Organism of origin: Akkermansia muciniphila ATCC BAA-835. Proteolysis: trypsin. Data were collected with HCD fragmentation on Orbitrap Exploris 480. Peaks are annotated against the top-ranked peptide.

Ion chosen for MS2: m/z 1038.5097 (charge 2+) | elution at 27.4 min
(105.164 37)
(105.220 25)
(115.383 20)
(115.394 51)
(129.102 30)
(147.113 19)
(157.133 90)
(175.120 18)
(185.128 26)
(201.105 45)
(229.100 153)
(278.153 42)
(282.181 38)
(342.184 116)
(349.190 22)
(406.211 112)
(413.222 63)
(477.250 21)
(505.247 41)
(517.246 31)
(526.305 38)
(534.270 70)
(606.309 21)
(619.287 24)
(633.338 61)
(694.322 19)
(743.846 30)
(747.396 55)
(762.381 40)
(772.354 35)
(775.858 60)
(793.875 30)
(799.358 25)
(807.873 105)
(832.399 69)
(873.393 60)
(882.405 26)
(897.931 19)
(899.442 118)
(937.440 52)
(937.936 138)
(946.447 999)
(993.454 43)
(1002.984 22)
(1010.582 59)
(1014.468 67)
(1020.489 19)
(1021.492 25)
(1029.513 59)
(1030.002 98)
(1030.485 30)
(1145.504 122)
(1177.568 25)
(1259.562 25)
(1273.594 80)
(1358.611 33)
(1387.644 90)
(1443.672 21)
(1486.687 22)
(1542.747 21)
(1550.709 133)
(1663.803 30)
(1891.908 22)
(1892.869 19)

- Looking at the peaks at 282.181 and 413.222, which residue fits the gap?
  Gap: 131.041 | Match: methionine (M) | Residue mass: 131.040

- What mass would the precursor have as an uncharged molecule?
  Neutral mass: 2075.005 Da; formula: (m/z − 1.00728) × 2.

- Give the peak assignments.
  147.113 y1
278.153 y2
349.190 y3
406.211 y4
534.270 y5
633.338 y6
762.381 y7
899.442 y8
1014.468 y9
1145.504 y10
1273.594 y11
1387.644 y12
694.322 y12^2
1550.709 y13
775.858 y13^2
1663.803 y14
832.399 y14^2
946.447 y16^2
1002.984 y17^2
185.128 b2
282.181 b3
413.222 b4
526.305 b5
1177.568 b10
1443.672 b12
1542.747 b13
129.102 y1-H2O
517.246 y5-NH3
882.405 y8-NH3
937.440 y16-H2O^2
937.936 y16-NH3^2
157.133 a2
1030.002 prec-NH3^2
201.105 internal PM-CO
229.100 internal PM
342.184 internal IPM
505.247 internal PMIY
619.287 internal PMIYN

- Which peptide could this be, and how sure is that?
  * AIPMIYNKMDHEVQGAMK | secure

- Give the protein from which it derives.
  Peptidase M16 domain protein (Amuc_0576, B2UPD6), residues 619 to 636.